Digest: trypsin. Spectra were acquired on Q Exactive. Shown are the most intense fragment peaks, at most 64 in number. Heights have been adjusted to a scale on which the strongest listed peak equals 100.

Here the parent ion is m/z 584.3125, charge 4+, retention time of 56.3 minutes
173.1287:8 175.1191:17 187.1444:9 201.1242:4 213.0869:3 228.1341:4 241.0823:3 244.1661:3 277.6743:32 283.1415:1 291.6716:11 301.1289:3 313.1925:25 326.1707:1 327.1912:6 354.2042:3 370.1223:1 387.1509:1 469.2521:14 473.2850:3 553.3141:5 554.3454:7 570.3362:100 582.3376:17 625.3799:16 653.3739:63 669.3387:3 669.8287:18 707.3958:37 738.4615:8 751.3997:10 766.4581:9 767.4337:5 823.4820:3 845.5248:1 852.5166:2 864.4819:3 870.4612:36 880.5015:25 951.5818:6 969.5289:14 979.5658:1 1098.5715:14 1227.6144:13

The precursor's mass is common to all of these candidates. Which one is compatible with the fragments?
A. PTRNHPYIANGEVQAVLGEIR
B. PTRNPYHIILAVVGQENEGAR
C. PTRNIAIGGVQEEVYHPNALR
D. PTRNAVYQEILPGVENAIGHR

C

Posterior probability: 0.99
Peak assignments:
175.12,y1
473.29,y4
570.34,y5
707.40,y6
354.20,y6++
870.46,y7
969.53,y8
1098.57,y9
1227.61,y10
469.25,b4
582.34,b5
291.67,b5++
653.37,b6
327.19,b6++
766.46,b7
823.48,b8
880.50,b9
979.57,b10
553.31,y5-NH3
669.34,y11-H2O++
669.83,y11-NH3++
554.35,a5
625.38,a6
738.46,a7
951.58,a10
228.13,int(NI)
283.14,int(PNA)
301.13,int(YH)
387.15,int(QEE)